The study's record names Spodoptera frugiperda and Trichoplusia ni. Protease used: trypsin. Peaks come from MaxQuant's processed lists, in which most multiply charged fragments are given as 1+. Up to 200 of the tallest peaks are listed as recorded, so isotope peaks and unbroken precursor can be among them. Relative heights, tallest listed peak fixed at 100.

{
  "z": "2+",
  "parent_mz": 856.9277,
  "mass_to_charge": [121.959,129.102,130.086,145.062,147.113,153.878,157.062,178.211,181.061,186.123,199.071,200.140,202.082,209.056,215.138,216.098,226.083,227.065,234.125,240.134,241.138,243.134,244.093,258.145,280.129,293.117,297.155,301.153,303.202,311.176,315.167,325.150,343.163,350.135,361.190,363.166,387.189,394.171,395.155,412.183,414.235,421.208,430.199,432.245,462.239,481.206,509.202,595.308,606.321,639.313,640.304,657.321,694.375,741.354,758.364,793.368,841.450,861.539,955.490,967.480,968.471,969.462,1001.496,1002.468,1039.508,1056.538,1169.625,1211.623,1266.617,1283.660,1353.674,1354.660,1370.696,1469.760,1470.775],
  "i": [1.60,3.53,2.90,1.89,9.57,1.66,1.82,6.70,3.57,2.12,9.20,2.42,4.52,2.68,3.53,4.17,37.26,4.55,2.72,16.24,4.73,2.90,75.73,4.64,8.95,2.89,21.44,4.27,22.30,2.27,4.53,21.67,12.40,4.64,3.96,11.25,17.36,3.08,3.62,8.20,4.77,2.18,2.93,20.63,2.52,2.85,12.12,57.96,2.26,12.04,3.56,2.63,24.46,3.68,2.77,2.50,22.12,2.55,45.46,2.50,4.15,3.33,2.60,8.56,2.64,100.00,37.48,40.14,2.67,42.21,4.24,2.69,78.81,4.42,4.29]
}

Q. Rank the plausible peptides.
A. ENVSNLTNFVYEGVK
Reliability: 99%
Also possible: nothing close

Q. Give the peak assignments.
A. y(1)-H2O (129.102), y(1)-NH3 (130.086), y(1) (147.113), SN internal (202.082), LT internal (215.138), a(2) (216.098), b(2)-H2O (226.083), b(2)-NH3 (227.065), b(2) (244.093), NVS internal (301.153), y(3) (303.202), a(3) (315.167), b(3)-H2O (325.150), b(3) (343.163), YEG internal (350.135), NFV internal (361.190), TNF internal (363.166), b(4)-H2O (412.183), y(4)-H2O (414.235), b(4) (430.199), y(4) (432.245), y(5) (595.308), b(6)-H2O (639.313), b(6) (657.321), y(6) (694.375), b(7) (758.364), y(7) (841.450), y(8) (955.490), y(9)-NH3 (1039.508), y(9) (1056.538), y(10) (1169.625), y(11) (1283.660), y(12)-NH3 (1353.674), y(12) (1370.696), y(13) (1469.760), y(13) isotope (1470.775)

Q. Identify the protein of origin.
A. Alsin (LOC118281855, A0A9R0DRZ3, Spodoptera frugiperda), residues 355 to 369; the same sequence is also encoded elsewhere (other genes: 2).

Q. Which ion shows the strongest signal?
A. Peak m/z 1056.538 -> y(9): the last 9 residues (TNFVYEGVK), charge 1+.

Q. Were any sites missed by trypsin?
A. No, none.